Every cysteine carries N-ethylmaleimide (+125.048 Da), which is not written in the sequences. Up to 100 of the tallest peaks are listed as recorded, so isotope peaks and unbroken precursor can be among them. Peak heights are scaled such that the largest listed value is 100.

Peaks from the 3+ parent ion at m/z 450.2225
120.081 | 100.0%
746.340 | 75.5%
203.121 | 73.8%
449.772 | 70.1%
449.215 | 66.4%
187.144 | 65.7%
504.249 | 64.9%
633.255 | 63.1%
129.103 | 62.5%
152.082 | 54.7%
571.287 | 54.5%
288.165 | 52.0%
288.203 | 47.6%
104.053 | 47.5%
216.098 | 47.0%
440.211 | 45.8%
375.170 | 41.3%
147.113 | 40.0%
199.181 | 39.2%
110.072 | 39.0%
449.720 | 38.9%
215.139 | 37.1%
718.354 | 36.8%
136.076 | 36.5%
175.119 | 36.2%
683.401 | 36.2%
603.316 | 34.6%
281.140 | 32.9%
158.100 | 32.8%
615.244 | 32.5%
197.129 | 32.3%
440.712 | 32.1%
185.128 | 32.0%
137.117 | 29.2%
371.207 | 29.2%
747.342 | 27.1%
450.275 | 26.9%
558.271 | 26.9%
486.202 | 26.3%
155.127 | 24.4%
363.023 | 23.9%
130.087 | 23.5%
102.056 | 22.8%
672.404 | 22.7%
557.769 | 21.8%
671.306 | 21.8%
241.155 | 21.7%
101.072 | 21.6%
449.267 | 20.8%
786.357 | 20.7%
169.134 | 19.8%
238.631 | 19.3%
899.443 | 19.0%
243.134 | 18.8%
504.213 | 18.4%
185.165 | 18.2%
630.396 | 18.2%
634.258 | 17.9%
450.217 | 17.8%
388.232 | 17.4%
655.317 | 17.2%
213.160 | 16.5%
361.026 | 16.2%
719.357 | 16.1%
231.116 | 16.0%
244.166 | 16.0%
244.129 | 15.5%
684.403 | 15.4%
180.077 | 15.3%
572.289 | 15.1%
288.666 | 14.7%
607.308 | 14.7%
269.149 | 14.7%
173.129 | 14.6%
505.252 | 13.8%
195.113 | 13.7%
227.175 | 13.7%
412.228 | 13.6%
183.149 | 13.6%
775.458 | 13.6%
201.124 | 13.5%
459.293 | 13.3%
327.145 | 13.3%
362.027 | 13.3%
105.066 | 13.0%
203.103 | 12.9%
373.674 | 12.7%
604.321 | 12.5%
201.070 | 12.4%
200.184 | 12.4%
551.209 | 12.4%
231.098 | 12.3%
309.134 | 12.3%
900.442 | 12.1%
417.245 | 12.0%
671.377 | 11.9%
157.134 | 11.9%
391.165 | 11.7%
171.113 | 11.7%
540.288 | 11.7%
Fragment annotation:
  147.11 y1 +K
  375.17 y2 +C
  504.21 y3 +E
  633.26 y4 +E
  746.34 y5 +I
  373.67 y5^2
  244.13 b2 +DK
  391.17 b3 +M[Oxidation]
  504.25 b4 +L
  603.32 b5 +V
  129.10 y1-H2O
  130.09 y1-NH3
  486.20 y3-H2O
  615.24 y4-H2O
  102.06 Imm-E
  104.05 Imm-M
  505.25 b4+i
  604.32 b5+i
  634.26 y4+i
  747.34 y5+i
Peptide matches:
  DKM[Oxidation]LVIEECK, 99%
Modified residues: oxidation on M3; Calculated mass: 1347.6414 Da; Mass error: +3.1 ppm; Precursor neutral mass: 1347.646 Da
Another precursor seems to contribute: MVSQLMDHDLR [z=3] - y1 175.12, b2 231.12, y2 288.20, y4 540.29, y5 655.32, y6 786.36, y7 899.44

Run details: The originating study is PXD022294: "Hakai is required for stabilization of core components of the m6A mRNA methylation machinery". Sampled organism(s): Drosophila melanogaster. The digesting enzyme was trypsin. The peptide ions were fragmented by HCD; the mass spectrometer was Q Exactive Plus.